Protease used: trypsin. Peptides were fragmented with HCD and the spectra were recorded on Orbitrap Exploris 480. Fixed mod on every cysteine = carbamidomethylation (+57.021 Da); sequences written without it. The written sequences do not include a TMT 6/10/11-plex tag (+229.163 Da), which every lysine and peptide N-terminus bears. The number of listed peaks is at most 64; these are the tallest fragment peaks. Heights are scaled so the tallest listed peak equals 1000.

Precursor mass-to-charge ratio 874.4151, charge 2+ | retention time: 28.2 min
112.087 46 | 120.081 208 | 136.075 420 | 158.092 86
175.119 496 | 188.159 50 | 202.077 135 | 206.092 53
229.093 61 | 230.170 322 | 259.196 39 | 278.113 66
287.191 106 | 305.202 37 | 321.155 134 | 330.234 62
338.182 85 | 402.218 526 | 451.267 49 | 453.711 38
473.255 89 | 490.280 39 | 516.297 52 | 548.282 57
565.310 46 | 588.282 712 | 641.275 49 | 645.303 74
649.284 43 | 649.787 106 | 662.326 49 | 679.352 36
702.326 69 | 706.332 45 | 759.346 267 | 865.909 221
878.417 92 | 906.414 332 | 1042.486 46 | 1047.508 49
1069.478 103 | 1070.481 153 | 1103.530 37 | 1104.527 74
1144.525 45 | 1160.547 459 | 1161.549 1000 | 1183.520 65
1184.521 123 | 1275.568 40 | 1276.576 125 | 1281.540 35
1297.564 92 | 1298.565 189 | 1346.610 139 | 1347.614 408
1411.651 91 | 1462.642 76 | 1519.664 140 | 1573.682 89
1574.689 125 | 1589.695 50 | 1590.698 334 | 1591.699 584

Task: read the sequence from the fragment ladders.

For the precursor at m/z 874.4151 in charge state 2+, the neutral mass is 1746.816 Da.

The y ions, taken from the C-terminus, build up from water plus a proton (19.018):
y1 175.119: +156.101 = R
y2 338.182: +163.063 = Y
y3 451.267: +113.085 = L/I
y4 565.310: +114.043 = N
y5 679.352: +114.042 = N
y ion 1103.530: +424.178 = an unresolved gap
y ion 1160.547: +57.017 = G
y ion 1275.568: +115.021 = D
y ion 1346.610: +71.042 = A
Subtracting the last y ion from MH+: 401.21 = maybe D + G, after taking off the terminal +229.16; order not shown

b-ion ladder, read starting at the N-terminus, from a single proton (1.007):
b1 287.191: +286.184 = G with the terminal +229.16
b2 402.218: +115.027 = D
b3 473.255: +71.037 = A
b4 588.282: +115.027 = D
b5 645.303: +57.021 = G
b6 702.326: +57.023 = G
b7 759.346: +57.020 = G
b8 906.414: +147.068 = F
b9 1069.478: +163.064 = Y
b10 1183.520: +114.042 = N
b11 1297.564: +114.044 = N
What remains between the final b ion and the whole peptide (MH+, less water)? 432.25 = an unresolved gap

The matching sequence is GDADGGGFYNNLYR, which has a calculated mass of 1746.816 Da. The ladders do not distinguish L from I.

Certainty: very high
Ions assigned: 175.119: y1; 338.182: y2; 451.267: y3; 565.310: y4; 679.352: y5; 1103.530: y9; 1160.547: y10; 1275.568: y11; 1346.610: y12; 287.191: b1; 402.218: b2; 473.255: b3; 588.282: b4; 645.303: b5; 702.326: b6; 759.346: b7; 906.414: b8; 1069.478: b9; 1183.520: b10; 1297.564: b11; 158.092: y1-NH3; 321.155: y2-NH3; 548.282: y4-NH3; 662.326: y5-NH3; 259.196: a1; 878.417: a8; 865.909: parent-NH3++; 229.093: int(NN); 278.113: int(YN); 112.087: imm(R-NH3); 120.081: imm(F); 136.075: imm(Y); 230.170: cleaved tag